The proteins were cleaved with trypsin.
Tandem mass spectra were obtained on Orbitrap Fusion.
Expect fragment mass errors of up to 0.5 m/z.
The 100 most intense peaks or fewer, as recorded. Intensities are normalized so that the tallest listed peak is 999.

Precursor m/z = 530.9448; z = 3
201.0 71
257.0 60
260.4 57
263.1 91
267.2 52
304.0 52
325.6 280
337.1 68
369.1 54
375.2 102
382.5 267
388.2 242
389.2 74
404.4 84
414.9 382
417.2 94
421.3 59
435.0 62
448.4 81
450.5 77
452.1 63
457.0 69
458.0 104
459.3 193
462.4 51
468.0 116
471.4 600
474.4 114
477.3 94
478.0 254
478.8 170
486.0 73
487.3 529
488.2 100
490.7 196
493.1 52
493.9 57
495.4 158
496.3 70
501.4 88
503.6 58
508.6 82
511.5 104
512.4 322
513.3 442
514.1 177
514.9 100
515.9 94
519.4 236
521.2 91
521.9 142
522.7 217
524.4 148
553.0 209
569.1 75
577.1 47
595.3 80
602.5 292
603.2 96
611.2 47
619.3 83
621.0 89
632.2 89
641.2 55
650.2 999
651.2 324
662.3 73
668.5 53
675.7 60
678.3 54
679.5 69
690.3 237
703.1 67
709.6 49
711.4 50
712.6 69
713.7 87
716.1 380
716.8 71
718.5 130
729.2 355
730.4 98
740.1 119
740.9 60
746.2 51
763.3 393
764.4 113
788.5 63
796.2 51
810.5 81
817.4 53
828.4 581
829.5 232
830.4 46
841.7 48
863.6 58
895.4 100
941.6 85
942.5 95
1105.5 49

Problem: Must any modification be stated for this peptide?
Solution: No, there is none to report.

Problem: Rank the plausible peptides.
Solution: ISALSEAGVIYVMTH
Probability: 0.99
Alternatives: n/a

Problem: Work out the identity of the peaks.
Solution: y5 650.2, b10++ 471.4, b9 828.4, y4 487.3, y6 763.3, b9++ 414.9, b8 729.2, y5 M+1 651.2, b12++ 602.5, y5++ 325.6, y3 388.2, b9 M+1 829.5, b11++ 553.0, b14++ 718.5, y6 M+1 764.4, y4 M+1 488.2, b8 M+1 730.4, y5-H2O 632.2, b10 941.6, y3 M+1 389.2, b2 201.0, y2 257.0

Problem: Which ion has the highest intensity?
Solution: That's y5 at m/z 650.2, in other words the last 5 residues (YVMTH), charge 1+.

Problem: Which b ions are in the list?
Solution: b2, b8, b9, b10, b11, b12 and b14.

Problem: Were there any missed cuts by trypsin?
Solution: Zero missed sites.

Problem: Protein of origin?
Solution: transketolase (KP509_24G032100, A0A8T2RVS4), residues 597 to 611 (not unique: other genes encoding it, 1).